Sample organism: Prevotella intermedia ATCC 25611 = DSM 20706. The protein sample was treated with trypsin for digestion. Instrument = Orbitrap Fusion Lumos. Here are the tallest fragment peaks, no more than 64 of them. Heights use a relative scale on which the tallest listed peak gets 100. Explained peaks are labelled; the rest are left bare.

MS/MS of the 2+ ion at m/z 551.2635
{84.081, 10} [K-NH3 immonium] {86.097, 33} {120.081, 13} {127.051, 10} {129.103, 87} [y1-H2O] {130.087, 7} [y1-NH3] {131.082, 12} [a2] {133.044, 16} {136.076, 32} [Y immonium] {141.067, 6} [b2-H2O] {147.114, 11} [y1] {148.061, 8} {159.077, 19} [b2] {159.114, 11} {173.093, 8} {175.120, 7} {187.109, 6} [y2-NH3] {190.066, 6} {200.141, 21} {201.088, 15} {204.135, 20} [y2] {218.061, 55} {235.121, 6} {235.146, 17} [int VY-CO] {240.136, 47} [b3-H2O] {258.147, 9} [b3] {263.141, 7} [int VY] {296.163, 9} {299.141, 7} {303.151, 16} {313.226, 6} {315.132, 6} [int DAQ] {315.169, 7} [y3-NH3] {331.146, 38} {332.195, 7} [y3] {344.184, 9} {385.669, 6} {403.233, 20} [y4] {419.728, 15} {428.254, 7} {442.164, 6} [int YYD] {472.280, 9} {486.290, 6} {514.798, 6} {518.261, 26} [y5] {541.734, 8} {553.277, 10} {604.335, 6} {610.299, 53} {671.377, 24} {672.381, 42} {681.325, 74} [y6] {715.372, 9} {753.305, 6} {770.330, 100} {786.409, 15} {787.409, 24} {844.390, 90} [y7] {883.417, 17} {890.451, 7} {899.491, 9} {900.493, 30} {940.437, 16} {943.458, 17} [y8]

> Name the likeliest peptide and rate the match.
ASVYYDAQGK, probability 99%
Further peaks fit a co-eluting peptide: C[Carbamidomethyl]GIC[Carbamidomethyl]GGYASR, 2+, precursor 550.73. Ions: y1 (175.12), b2 (218.06), b3 (331.15), y5 (553.28), y6 (610.30), y7 (770.33), y8 (883.42), y9 (940.44)